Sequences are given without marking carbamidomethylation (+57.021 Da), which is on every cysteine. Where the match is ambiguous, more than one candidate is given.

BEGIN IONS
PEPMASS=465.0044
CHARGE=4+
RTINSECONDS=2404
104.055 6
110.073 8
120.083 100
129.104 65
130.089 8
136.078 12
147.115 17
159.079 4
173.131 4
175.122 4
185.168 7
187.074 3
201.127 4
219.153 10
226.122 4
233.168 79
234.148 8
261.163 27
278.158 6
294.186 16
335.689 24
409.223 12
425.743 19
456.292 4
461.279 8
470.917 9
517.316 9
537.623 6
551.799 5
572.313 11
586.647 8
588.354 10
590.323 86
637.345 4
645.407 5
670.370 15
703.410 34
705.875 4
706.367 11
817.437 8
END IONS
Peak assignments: 147.115 y1 +K, 278.158 y2 +M, 817.437 y8, 409.223 y8 2+, 637.345 y12 2+, 705.875 y13 2+ +H, 470.917 y13 3+, 537.623 y15 3+ +SL, 586.647 y16 3+ +F, 129.104 y1-H2O, 130.089 y1-NH3, 219.153 a2, 104.055 imm. M, 110.073 imm. H, 120.083 imm. F
Top hit: VFSLHDVKNPQSGAVMK (prob. 90%)
Mods: none | Chemical formula: C82H133N23O24S | Monoisotopic mass: 1855.9615 Da | Precursor error: +14.5 ppm | Matched intensity: 40% | Backbone bonds with an ion: 7 of 16 | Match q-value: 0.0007 | Measured neutral mass: 1855.988 Da | Residues whose order the peaks leave open: S3-L4, D6-N9, P10-V15

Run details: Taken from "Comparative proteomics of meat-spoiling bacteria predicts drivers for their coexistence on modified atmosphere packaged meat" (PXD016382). Experimental condition: material: bacterial cells; medium: meat simulation medium; time: exponential growth phase. Proteins were digested with trypsin. The measurements used Q Exactive HF-X as the mass spectrometer and HCD for fragmentation.